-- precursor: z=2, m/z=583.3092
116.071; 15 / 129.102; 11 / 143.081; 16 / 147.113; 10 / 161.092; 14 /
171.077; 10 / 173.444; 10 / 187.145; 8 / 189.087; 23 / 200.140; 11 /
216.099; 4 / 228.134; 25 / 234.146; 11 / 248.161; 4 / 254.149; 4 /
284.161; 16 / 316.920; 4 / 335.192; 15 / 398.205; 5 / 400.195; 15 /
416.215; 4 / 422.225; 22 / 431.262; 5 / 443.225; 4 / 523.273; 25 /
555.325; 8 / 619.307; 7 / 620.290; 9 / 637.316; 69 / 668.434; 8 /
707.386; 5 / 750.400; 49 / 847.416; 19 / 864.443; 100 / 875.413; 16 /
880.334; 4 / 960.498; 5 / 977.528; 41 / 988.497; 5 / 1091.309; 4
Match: STININTSTSK (almost certain, 99%)
Modifications: none
Elemental formula: C47H84N14O20
Precursor error: +4.5 ppm
Matched intensity: 80%
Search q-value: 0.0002
Taxon: Homo sapiens
Neutral mass: 1164.604 Da
Matched peaks: 864.443 y8 | 637.316 y6 | 750.400 y7 | 977.528 y9 | 523.273 y5 | 228.134 internal IN | 189.087 b2 | 422.225 y4 | 847.416 y8-17 | 284.161 b3-18 | 335.192 y3 | 161.092 a2 | 234.146 y2 | 200.140 internal IN-28 | 129.102 y1-18 | 171.077 b2-18 | 147.113 y1 | 620.290 y6-17 | 619.307 y6-18 | 960.498 y9-17 | 398.205 b4-18 | 416.215 b4 | 216.099 internal NT | 443.225 internal NINT

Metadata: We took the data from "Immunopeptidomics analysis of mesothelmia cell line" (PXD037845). Source organism: Homo sapiens. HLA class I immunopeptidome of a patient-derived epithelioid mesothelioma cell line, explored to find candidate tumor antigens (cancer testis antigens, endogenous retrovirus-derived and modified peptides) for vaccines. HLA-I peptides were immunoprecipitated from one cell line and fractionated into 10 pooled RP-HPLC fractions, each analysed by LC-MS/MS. Sample preparation did not include digestion with a protease. Acquisition was done on Orbitrap Fusion.